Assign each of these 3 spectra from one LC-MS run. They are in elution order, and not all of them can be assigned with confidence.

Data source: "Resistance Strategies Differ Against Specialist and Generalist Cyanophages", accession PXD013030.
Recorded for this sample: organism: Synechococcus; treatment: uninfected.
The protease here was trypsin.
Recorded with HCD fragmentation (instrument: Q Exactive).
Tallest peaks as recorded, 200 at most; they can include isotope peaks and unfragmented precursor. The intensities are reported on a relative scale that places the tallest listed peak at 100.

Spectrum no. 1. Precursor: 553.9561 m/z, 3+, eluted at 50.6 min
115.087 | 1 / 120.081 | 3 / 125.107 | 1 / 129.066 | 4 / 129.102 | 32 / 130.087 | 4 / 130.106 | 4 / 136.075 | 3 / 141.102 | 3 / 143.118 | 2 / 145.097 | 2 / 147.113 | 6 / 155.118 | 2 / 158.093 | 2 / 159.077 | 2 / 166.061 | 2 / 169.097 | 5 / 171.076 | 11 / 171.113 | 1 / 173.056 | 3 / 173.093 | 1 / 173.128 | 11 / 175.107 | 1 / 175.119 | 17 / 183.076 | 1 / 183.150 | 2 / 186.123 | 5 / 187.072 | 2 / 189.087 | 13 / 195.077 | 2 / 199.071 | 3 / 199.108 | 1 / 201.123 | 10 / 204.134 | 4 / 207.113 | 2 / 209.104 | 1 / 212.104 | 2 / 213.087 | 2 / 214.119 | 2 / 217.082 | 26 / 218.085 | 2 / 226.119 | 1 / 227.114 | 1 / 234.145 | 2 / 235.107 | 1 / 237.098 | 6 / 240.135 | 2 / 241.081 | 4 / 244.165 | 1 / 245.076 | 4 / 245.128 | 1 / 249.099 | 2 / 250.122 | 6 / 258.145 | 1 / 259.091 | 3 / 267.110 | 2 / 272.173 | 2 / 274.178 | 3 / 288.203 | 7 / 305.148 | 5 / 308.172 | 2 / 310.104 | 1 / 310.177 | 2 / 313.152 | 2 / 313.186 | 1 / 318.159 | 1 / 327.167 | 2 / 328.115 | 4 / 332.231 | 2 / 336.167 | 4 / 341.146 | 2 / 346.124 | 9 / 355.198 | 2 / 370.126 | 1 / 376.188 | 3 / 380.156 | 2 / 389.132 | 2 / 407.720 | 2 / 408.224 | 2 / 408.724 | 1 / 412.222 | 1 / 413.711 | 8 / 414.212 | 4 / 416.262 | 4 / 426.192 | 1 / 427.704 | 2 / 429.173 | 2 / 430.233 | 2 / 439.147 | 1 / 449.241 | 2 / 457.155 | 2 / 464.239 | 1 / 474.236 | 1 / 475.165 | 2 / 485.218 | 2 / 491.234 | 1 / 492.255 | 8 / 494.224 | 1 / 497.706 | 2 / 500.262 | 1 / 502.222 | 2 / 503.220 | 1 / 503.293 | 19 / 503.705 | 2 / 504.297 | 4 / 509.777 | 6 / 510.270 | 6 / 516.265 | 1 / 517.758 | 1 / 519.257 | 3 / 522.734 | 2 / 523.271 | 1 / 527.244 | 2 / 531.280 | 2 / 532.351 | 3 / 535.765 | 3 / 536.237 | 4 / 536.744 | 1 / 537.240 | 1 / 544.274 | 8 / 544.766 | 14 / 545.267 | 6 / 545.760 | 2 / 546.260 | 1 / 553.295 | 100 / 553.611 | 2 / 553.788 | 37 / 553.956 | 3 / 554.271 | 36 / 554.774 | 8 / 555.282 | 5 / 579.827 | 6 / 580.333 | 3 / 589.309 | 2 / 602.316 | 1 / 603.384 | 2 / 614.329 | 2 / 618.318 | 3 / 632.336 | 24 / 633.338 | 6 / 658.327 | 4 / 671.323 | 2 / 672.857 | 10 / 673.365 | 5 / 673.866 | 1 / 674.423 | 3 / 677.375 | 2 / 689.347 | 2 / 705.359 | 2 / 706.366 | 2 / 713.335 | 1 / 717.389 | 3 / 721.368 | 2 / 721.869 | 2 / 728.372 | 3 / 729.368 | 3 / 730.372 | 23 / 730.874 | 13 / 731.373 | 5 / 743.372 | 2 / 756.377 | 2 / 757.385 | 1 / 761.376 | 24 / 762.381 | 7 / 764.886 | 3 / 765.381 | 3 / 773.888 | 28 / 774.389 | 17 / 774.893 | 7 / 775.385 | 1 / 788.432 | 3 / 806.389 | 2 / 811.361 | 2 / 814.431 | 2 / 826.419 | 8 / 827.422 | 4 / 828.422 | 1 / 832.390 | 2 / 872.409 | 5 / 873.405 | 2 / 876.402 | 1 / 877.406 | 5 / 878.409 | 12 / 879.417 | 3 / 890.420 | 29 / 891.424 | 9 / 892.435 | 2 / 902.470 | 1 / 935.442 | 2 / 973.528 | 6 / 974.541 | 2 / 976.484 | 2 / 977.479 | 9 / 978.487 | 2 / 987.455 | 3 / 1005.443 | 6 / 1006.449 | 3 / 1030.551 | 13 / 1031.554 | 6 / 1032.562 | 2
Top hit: LSDGEKPGSDAASLK[+57.0215]K [70%]
Ion assignments:
129.102: y1-H2O
130.087: y1-NH3
130.106: y1-H2O isotope
147.113: y1
173.128: a2
201.123: b2
332.231: y2
355.198: int(EKP)
389.132: int(SDGE)
412.222: int(GEKP)
430.233: y8-NH3++
553.956: prec+++
579.827: y11++
580.333: y11++ isotope
603.384: y5
672.857: y13++
673.365: y13++ isotope
673.866: y13++ 2nd isotope
674.423: y6
721.368: y14-H2O++
721.869: y14-H2O++ isotope
730.372: y14++
730.874: y14++ isotope
731.373: y14++ 2nd isotope
764.886: y15-H2O++
765.381: y15-NH3++
773.888: y15++
774.389: y15++ isotope
774.893: y15++ 2nd isotope
1030.551: y10
1031.554: y10 isotope
1032.562: y10 2nd isotope

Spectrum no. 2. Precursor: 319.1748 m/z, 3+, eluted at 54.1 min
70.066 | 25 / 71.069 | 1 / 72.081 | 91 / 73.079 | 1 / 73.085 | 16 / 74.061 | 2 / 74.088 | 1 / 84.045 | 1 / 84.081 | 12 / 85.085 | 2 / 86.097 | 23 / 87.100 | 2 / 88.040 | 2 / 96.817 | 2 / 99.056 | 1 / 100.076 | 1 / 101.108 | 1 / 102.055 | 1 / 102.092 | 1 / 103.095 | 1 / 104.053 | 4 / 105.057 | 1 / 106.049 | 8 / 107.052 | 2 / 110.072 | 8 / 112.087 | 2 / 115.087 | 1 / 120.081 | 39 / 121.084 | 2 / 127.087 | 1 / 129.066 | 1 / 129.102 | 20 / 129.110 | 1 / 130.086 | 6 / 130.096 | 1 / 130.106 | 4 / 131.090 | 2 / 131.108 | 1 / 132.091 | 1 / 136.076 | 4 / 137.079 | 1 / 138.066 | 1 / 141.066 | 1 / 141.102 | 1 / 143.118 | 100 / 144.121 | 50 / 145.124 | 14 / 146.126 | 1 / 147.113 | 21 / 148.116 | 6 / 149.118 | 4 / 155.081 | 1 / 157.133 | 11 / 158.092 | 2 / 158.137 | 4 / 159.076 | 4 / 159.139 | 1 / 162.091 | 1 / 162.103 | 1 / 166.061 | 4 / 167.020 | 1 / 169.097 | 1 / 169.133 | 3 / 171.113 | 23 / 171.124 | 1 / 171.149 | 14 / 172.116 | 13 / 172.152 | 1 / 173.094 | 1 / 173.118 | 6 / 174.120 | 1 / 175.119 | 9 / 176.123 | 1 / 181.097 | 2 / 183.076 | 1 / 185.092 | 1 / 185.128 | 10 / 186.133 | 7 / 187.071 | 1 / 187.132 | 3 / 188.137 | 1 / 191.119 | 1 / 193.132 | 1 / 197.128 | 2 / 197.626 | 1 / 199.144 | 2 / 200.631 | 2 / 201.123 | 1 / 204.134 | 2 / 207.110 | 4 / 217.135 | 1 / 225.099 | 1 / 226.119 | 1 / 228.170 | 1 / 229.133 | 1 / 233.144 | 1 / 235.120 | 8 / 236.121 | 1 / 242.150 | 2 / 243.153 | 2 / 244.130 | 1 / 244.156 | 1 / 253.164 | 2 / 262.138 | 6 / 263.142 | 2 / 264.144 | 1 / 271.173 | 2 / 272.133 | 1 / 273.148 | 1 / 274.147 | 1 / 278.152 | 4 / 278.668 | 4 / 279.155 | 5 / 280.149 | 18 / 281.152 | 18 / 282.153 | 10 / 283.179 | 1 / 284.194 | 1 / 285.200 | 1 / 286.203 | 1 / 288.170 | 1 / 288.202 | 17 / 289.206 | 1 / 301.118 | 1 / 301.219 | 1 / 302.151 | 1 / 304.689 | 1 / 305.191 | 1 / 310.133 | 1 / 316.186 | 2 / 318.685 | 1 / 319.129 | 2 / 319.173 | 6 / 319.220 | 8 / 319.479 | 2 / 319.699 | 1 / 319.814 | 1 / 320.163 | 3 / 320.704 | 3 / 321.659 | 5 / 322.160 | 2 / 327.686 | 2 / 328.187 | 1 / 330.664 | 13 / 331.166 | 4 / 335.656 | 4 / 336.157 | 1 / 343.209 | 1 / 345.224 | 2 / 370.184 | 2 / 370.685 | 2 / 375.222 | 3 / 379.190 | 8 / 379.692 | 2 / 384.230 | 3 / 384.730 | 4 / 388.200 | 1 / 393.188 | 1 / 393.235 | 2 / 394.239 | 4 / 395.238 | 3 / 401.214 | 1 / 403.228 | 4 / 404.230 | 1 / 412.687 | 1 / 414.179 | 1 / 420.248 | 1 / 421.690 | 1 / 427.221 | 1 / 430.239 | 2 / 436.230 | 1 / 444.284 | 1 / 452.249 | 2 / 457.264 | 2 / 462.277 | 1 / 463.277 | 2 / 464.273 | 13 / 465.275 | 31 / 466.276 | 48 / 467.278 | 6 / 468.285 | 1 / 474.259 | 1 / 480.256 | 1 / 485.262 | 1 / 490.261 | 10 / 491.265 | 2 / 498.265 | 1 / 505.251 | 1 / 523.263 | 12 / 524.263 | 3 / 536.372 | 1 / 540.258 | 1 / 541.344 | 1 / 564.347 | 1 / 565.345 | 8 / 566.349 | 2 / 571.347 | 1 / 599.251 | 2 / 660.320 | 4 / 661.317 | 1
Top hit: VVPHSFNR [50%]
Ion assignments:
70.066: Imm-P
71.069: Imm-P isotope
72.081: Imm-V
73.085: Imm-V isotope
74.088: Imm-V 2nd isotope
110.072: Imm-H
112.087: Imm-R-NH3
120.081: Imm-F
121.084: Imm-F isotope
158.092: y1-NH3
171.149: a2
172.152: a2 isotope
175.119: y1
176.123: y1 isotope
199.144: b2
272.133: y2-NH3
319.173: prec+++
321.659: y5-H2O++
322.160: y5-H2O++ isotope
330.664: y5++
331.166: y5++ isotope
370.184: y6-H2O++
370.685: y6-H2O++ isotope
379.190: y6++
379.692: y6++ isotope
436.230: y3
505.251: y4-H2O
523.263: y4
524.263: y4 isotope
660.320: y5

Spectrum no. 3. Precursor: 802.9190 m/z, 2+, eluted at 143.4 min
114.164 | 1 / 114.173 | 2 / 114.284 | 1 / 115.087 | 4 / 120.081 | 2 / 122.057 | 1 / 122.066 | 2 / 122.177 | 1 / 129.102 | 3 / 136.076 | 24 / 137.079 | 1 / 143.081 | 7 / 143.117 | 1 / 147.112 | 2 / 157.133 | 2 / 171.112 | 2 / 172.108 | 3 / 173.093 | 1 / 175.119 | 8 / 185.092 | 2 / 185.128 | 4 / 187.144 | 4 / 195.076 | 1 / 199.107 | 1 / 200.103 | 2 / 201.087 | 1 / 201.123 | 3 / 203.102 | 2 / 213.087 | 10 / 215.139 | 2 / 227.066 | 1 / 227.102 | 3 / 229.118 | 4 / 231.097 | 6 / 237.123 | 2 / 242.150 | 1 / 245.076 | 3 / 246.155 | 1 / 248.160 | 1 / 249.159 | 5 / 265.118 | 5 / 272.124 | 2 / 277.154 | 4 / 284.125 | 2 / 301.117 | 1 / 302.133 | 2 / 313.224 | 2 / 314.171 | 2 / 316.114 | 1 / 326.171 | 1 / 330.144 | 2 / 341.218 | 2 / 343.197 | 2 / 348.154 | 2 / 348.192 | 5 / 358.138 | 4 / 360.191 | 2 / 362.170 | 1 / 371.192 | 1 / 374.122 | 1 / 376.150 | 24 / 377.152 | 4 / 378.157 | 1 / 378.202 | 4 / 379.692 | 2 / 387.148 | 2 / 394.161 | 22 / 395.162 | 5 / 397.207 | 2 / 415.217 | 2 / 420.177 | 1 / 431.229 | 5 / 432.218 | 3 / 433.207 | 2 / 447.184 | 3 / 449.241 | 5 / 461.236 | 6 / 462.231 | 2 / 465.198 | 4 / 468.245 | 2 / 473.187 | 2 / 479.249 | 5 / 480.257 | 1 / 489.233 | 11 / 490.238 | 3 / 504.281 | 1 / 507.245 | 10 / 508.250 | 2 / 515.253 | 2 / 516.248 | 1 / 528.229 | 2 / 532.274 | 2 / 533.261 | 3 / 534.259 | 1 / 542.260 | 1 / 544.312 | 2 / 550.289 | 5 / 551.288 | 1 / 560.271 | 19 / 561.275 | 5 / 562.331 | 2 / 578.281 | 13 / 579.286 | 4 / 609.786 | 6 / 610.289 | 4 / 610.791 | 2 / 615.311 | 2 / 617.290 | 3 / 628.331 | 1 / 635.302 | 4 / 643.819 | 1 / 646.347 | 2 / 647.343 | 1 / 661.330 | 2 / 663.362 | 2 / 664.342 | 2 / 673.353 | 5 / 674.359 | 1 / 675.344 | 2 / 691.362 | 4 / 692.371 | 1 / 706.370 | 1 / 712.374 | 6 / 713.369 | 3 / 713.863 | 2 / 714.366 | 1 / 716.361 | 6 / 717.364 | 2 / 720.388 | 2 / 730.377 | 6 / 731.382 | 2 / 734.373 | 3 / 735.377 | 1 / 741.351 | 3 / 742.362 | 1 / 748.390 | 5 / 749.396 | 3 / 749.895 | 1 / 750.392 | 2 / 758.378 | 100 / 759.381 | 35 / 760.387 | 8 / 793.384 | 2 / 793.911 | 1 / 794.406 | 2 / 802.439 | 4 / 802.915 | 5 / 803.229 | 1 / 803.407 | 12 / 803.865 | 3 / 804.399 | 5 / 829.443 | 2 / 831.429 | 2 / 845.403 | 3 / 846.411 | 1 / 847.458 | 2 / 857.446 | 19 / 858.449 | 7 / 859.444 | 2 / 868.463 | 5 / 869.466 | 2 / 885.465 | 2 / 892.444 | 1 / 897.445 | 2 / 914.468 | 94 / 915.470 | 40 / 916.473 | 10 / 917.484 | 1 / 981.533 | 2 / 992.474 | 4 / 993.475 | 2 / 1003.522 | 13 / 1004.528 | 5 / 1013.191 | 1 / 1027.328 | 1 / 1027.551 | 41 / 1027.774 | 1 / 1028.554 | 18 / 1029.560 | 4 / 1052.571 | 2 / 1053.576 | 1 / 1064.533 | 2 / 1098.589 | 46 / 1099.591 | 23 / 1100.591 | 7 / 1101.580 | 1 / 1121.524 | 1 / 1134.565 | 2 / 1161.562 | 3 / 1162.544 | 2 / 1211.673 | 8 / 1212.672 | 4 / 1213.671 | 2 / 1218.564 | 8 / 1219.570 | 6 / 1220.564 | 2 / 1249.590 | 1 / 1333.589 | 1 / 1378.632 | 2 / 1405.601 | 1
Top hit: ETYIALGVPT[+27.9949]QSAAR [65%]; or ETYIALGVPTQS[+27.9949]AAR [20%]
The peaks do not settle the modification site.
Ion assignments under the best match:
115.087: int(AA-CO)
136.076: Imm-Y
137.079: Imm-Y isotope
143.081: int(AA)
143.117: int(LG-CO)
157.133: int(IA-CO)
171.112: int(LG)
175.119: y1
185.128: int(IA)
199.107: int(PT[+27.9949]-CO)
203.102: a2
213.087: b2-H2O
227.102: int(PT[+27.9949])
231.097: b2
237.123: int(TY-CO)
242.150: int(ALG)
246.155: y2
249.159: int(YI-CO)
265.118: int(TY)
277.154: int(YI)
326.171: int(VPT[+27.9949])
341.218: int(ALGV)
348.192: int(YIA)
360.191: int(TYI-H2O)
376.150: b3-H2O
377.152: b3-H2O isotope
378.157: b3-H2O 2nd isotope
378.202: int(TYI)
379.692: y7++
394.161: b3
395.162: b3 isotope
449.241: int(TYIA)
479.249: a4
480.257: a4 isotope
489.233: b4-H2O
490.238: b4-H2O isotope
507.245: b4
508.250: b4 isotope
515.253: y5-NH3
550.289: a5
551.288: a5 isotope
560.271: b5-H2O
561.275: b5-H2O isotope
578.281: b5
579.286: b5 isotope
661.330: y6
673.353: b6-H2O
674.359: b6-H2O isotope
691.362: b6
692.371: b6 isotope
720.388: a7
730.377: b7-H2O
731.382: b7-H2O isotope
741.351: y7-NH3
748.390: b7
749.396: b7 isotope
758.378: y7
759.381: y7 isotope
760.387: y7 2nd isotope
793.911: prec-H2O++
794.406: prec-NH3++
802.915: prec++
829.443: b8-H2O
847.458: b8
857.446: y8
858.449: y8 isotope
897.445: y9-NH3
914.468: y9
915.470: y9 isotope
916.473: y9 2nd isotope
917.484: y9 3rd isotope
1027.551: y10
1028.554: y10 isotope
1029.560: y10 2nd isotope
1098.589: y11
1099.591: y11 isotope
1100.591: y11 2nd isotope
1211.673: y12
1212.672: y12 isotope
1213.671: y12 2nd isotope